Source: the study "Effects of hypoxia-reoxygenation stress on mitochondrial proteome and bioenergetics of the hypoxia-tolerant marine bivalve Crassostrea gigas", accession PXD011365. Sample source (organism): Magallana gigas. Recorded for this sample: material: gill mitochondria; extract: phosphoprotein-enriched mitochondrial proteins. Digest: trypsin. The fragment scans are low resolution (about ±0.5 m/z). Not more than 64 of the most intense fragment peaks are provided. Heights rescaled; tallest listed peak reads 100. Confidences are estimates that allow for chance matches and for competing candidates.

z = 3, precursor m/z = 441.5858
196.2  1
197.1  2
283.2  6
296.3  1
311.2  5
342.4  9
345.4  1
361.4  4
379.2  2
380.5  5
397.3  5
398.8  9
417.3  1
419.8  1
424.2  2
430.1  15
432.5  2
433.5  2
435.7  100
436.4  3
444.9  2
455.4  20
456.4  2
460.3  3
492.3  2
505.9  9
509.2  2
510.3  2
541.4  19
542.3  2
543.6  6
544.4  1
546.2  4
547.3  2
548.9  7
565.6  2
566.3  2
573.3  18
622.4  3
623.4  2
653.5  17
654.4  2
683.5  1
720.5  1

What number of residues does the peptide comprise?
Peptide length = 11 residues.

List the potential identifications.
QIATLLHELER (0.99)

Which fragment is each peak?
342.4: y5++ | 361.4: y9+++ | 397.3: b4-NH3 | 398.8: y6++ | 435.7: precursor-H2O+++ | 455.4: y7++ | 505.9: y8++ | 509.2: b5-H2O | 541.4: y9++ | 546.2: y4 | 547.3: y4 M+1 | 622.4: b6-H2O

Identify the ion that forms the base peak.
For m/z 435.7, the assignment is precursor-H2O+++: the whole peptide after loss of water.